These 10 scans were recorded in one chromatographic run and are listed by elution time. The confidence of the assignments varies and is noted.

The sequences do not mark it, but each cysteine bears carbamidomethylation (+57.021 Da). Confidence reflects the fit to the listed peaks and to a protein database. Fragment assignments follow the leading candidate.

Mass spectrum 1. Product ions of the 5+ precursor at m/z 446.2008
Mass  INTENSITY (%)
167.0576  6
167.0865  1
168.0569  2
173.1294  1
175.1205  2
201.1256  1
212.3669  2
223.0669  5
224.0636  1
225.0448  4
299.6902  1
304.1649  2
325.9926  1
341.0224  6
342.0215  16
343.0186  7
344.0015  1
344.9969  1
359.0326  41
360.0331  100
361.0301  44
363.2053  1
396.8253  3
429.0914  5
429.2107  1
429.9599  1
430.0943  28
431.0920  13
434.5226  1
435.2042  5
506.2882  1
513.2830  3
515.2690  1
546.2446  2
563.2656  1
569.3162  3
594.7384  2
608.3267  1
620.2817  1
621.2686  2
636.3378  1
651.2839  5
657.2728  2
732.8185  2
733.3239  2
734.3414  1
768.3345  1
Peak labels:
mz,ion
175.1205,y(1) +R
304.1649,y(2) +E
435.2042,y(3) +M
563.2656,y(4) +Q
594.7384,b(9) 2+
396.8253,b(9) 3+
651.2839,b(10) 2+ +L
434.5226,b(10) 3+
732.8185,b(11) 2+ +Y
768.3345,b(12) 2+ +A
546.2446,y(4)-NH3
733.3239,b(11) 2+ 13C
Likeliest peptide: HQHM[Oxidation]HDRDDLYAEQMER, fairly high, 90%
Protein match: FACT complex subunit SPT16 (SUPT16H, Q9Y5B9)

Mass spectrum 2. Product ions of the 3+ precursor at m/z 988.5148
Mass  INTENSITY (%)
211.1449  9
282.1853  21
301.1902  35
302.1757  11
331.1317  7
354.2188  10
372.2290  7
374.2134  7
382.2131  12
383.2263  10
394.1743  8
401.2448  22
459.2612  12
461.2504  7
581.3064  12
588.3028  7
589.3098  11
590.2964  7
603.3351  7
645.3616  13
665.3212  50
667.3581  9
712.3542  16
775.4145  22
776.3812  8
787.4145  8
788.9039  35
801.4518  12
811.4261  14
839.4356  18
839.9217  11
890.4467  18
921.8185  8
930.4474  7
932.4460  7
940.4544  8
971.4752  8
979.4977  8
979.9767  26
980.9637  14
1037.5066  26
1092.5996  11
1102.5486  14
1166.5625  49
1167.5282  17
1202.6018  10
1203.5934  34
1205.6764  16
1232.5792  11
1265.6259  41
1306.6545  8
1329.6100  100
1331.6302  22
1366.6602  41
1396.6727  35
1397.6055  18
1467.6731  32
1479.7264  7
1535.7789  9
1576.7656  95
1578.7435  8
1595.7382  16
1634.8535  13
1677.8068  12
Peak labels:
mz,ion
787.4145,y(6)
1232.5792,y(10)
1329.6100,y(11) +P
665.3212,y(11) 2+
979.4977,b(9)
1092.5996,b(10) +I
1205.6764,b(11) +I
603.3351,b(11) 2+
1535.7789,b(14) +SDQ
1634.8535,b(15) +V
1203.5934,y(21)-NH3 2+
Likeliest peptide: TTPLQTHSIIISDQVPSDQDAHQYLR, low, 60%

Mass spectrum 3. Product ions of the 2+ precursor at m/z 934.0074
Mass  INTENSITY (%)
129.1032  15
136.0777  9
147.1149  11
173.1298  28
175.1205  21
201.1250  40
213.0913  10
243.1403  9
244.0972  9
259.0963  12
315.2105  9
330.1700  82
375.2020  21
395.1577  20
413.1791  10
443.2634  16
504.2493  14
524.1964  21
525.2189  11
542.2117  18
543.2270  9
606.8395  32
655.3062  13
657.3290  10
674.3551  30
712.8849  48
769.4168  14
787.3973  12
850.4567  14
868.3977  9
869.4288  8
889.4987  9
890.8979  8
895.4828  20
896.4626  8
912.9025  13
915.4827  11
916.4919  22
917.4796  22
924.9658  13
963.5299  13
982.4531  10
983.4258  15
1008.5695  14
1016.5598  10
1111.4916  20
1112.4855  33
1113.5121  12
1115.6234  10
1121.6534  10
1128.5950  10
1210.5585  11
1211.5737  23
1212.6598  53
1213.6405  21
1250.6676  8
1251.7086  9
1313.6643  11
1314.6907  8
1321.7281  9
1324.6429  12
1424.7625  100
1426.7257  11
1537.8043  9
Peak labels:
mz,ion
175.1205,y(1) +R
1016.5598,y(9)
1115.6234,y(10) +V
1212.6598,y(11) +P
606.8395,y(11) 2+
1424.7625,y(13) +PD
712.8849,y(13) 2+
1537.8043,y(14) +I
769.4168,y(14) 2+
201.1250,b(2) +TV
330.1700,b(3) +E
173.1298,a(2)
Likeliest peptide: TVEIPDPVEAGEEVKVR, fairly high, 90%
Protein match: Protein-glutamine gamma-glutamyltransferase 2 (TGM2, P21980)

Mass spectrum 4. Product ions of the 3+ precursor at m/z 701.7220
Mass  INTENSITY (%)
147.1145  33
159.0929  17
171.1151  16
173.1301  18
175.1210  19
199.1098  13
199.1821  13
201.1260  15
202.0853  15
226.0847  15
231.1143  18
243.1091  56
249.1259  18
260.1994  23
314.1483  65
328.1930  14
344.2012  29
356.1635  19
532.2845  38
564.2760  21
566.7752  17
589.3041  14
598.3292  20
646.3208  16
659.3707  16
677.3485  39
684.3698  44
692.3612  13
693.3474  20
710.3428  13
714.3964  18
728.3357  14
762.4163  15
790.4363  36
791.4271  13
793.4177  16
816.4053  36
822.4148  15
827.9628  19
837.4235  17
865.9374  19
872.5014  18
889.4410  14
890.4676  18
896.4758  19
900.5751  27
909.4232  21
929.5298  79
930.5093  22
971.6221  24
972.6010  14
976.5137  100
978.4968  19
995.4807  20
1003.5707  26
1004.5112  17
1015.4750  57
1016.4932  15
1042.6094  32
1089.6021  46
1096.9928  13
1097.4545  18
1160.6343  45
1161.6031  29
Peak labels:
mz,ion
147.1145,y(1) +K
260.1994,y(2) +L
900.5751,y(8)
971.6221,y(9) +A
827.9628,y(16) 2+
896.4758,y(17) 2+ +H
199.1098,b(2) +TP
995.4807,b(10)
566.7752,b(11) 2+ +H
816.4053,b(16) 2+
865.9374,b(17) 2+ +V
693.3474,b(14)-H2O 2+
171.1151,a(2)
Likeliest peptide: TPLHMAASEGHASIVEVLLK, high, 99%
Protein match: GA-binding protein subunit beta-1 (GABPB1, Q06547)

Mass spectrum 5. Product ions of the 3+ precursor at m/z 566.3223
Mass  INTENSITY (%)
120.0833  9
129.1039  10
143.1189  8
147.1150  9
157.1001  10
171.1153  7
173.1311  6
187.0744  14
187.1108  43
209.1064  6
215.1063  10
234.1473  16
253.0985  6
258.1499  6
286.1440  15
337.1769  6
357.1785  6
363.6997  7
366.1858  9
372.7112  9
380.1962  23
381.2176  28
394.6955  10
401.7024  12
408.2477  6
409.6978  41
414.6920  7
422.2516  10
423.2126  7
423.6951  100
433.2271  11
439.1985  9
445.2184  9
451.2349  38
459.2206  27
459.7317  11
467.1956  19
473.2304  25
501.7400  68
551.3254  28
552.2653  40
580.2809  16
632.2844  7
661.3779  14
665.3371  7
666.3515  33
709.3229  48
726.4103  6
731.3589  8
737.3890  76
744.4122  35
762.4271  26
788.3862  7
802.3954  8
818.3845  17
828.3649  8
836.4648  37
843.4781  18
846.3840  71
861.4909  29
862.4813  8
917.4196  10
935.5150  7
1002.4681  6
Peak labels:
mz,ion
147.1150,y(1) +K
234.1473,y(2) +S
381.2176,y(3) +F
551.3254,y(5) +GL
666.3515,y(6) +D
737.3890,y(7) +A
836.4648,y(8) +V
380.1962,b(3) +ELH
451.2349,b(4) +A
661.3779,b(6) +PL
762.4271,b(7) +T
861.4909,b(8) +V
129.1039,y(1)-H2O
433.2271,b(4)-H2O
744.4122,b(7)-H2O
372.7112,b(7)-H2O 2+
843.4781,b(8)-H2O
422.2516,b(8)-H2O 2+
286.1440,int(VAD)
357.1785,int(ADGL)
120.0833,immonium F
Likeliest peptide: ELHAPLTVVADGLFSK, high, 99%
Protein match: Squalene monooxygenase (SQLE, Q14534)

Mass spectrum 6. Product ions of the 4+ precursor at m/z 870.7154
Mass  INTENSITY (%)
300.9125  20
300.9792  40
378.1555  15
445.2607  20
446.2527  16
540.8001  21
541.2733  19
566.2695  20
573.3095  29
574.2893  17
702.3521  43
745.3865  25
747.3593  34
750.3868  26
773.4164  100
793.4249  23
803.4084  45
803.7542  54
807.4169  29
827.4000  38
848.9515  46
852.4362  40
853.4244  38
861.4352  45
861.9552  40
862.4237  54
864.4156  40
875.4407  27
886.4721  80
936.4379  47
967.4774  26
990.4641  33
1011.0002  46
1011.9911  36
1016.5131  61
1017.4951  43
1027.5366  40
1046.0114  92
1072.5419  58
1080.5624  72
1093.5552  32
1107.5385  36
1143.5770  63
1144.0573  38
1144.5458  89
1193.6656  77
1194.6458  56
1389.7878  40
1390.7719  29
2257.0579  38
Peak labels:
mz,ion
573.3095,y(5)
702.3521,y(6) +E
886.4721,y(8) +LA
1072.5419,y(9) +W
1143.5770,y(10) +A
1046.0114,y(19) 2+
1144.0573,y(21) 2+ +PV
1080.5624,b(9)
540.8001,b(9) 2+
1193.6656,b(10) +I
1389.7878,b(12) +PV
803.4084,b(22) 3+
Likeliest peptide: VQVQDHLFLIPVPHSSDTHSVAWLAEQAAQR, fairly high, 90%
Protein match: Tonsoku-like protein (TONSL, Q96HA7)

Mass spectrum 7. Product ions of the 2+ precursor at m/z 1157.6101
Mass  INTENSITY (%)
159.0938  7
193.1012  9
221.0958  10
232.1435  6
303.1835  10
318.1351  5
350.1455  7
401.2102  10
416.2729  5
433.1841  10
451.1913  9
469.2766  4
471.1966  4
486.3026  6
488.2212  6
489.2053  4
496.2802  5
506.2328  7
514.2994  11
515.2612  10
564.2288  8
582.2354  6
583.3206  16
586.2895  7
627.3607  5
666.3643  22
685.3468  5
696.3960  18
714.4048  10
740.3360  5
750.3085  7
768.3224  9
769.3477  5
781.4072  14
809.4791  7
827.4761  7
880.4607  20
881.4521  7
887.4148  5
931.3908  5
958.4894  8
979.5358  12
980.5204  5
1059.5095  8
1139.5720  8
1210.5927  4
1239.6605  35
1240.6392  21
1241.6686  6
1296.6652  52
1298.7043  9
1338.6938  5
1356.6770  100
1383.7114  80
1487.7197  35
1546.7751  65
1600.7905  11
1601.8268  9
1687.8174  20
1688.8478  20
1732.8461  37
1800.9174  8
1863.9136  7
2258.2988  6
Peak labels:
mz,ion
586.2895,y(5)
685.3468,y(6) +V
1059.5095,y(10)
1356.6770,y(13) +PSL
1487.7197,y(14) +M
1600.7905,y(15) +L
1687.8174,y(16) +S
1800.9174,y(17) +L
401.2102,b(4)
514.2994,b(5) +L
627.3607,b(6) +L
714.4048,b(7) +S
827.4761,b(8) +L
496.2802,b(5)-H2O
696.3960,b(7)-H2O
809.4791,b(8)-H2O
Likeliest peptide: LATDLLSLMPSLTSGEVAHCAK, fairly high, 90%
Protein match: FAST kinase domain-containing protein 4 (TBRG4, Q969Z0)

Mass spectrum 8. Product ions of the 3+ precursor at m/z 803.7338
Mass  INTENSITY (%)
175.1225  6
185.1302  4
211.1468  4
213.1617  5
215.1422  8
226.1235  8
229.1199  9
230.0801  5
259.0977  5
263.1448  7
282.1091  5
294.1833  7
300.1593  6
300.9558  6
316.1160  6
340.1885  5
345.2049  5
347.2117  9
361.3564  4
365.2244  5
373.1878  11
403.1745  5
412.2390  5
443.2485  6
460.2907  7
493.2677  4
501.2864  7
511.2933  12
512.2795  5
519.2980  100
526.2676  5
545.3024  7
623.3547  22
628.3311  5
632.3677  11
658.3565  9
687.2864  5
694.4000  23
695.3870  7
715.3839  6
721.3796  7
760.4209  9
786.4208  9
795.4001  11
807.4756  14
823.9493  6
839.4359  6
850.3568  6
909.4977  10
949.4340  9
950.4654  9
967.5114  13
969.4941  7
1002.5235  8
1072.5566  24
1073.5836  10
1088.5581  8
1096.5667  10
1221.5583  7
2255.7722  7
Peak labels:
mz,ion
175.1225,y(1) +R
347.2117,y(3) +TA
460.2907,y(4) +L
623.3547,y(5) +Y
694.4000,y(6) +A
807.4756,y(7) +L
967.5114,y(8) +C
1096.5667,y(9) +E
215.1422,b(2) +LT
443.2485,b(4) +LD
950.4654,y(8)-NH3
512.2795,b(5)-H2O
316.1160,int(EEG)
340.1885,int(PLE)
Likeliest peptide: LTLDSEEEGPLEECLAYLTAR, fairly high, 90%
Protein match: FAD synthase (FLAD1, Q8NFF5)

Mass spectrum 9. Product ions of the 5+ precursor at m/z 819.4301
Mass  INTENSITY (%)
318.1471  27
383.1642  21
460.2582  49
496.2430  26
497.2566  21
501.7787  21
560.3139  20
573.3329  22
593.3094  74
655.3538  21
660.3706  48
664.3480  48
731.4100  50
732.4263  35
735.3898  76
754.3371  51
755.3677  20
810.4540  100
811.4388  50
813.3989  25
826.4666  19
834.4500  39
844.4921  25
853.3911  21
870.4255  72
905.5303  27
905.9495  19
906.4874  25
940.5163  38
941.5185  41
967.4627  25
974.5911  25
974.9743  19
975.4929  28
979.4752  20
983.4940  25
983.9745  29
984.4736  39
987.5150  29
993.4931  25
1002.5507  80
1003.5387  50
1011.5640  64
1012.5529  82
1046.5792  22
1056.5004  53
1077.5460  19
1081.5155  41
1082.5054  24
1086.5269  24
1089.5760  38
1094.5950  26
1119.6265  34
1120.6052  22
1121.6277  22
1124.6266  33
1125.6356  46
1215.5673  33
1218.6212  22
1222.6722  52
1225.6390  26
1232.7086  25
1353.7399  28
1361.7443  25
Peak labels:
mz,ion
496.2430,y(4)
593.3094,y(5) +P
664.3480,y(6) +A
735.3898,y(7) +A
834.4500,y(8) +V
1002.5507,y(10) +PA
501.7787,y(10) 2+
1089.5760,y(11) +S
1218.6212,y(12) +E
1225.6390,y(24) 2+
975.4929,y(29) 3+
1056.5004,b(8)
1353.7399,y(26)-NH3 2+
853.3911,b(7)-NH3
318.1471,int(PGY)
Likeliest peptide: LPEEWSQWLGGSSWPGYVRPLPPAAIESPAVAAPAYSR, fairly high, 90%
Protein match: Heat shock protein beta-1 (HSPB1, P04792)
Likely co-fragmented peptide: ETSSALTHAGAHLDLSAFSSWEELASLGLDR (4+), giving y(4) 460.2582, y(6) 660.3706, y(7) 731.4100, y(8) 844.4921

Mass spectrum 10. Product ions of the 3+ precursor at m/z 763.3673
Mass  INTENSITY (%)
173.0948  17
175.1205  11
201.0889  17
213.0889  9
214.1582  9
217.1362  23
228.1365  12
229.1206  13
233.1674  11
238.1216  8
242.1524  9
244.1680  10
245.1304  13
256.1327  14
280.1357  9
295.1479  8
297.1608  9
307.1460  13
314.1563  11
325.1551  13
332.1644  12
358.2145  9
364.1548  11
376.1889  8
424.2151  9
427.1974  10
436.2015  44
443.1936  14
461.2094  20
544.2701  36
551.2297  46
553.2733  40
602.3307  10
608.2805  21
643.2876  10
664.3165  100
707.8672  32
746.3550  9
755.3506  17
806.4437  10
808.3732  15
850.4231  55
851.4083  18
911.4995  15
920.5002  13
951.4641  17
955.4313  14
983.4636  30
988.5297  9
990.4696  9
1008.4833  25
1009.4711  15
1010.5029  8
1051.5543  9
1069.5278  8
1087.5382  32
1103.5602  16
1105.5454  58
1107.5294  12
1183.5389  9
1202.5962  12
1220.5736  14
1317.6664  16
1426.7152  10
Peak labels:
mz,ion
175.1205,y(1) +R
436.2015,y(3) +TC
551.2297,y(4) +D
664.3165,y(5) +L
850.4231,y(7) +SV
951.4641,y(8) +T
1008.4833,y(9) +G
1105.5454,y(10) +P
553.2733,y(10) 2+
1220.5736,y(11) +D
201.0889,b(2) +EA
955.4313,b(8)
1183.5389,b(10) +LD
746.3550,y(6)-NH3
990.4696,y(9)-H2O
1087.5382,y(10)-H2O
544.2701,y(10)-H2O 2+
280.1357,b(3)-H2O
427.1974,b(4)-H2O
643.2876,b(6)-H2O
173.0948,a(2)
213.0889,int(DP)
217.1362,int(PF-CO)
229.1206,int(LD)
238.1216,int(PGT-H2O)
245.1304,int(PF)
256.1327,int(PGT)
295.1479,int(FF)
332.1644,int(PFS)
364.1548,int(FSE)
376.1889,int(FLD)
461.2094,int(PFSE)
608.2805,int(PFSEF)
755.3506,int(PFSEFF)
Likeliest peptide: EAPFSEFFLDPGTSVLDTCR, high, 99%
Protein match: Tyrosine--tRNA ligase, mitochondrial (YARS2, Q9Y2Z4)

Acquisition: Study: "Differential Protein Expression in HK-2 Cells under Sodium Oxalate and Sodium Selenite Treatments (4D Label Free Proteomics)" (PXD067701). Sampled organism(s): Homo sapiens. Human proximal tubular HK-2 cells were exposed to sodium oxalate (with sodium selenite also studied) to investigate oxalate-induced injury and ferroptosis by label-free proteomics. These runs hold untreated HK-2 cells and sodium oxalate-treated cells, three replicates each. Recorded for this sample: strain: HK-2; material: cells. The proteins were cleaved with trypsin. The peptide ions were fragmented by HCD; the mass spectrometer was Q Exactive.